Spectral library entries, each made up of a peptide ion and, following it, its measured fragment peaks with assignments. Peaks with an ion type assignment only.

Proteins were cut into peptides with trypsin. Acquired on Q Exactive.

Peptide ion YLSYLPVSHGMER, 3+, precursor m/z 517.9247
* 175.119:25 = y1
* 249.160:90 = a2
* 277.155:15 = b2
* 346.176:10 = b3-H2O
* 358.661:6 = y6²⁺
* 364.186:4 = b3
* 408.192:3 = y7²⁺
* 456.723:32 = y8²⁺
* 492.224:24 = y4
* 629.281:18 = y5
* 716.316:47 = y6
* 815.386:16 = y7
* 912.437:100 = y8
Estimated confidence: 99%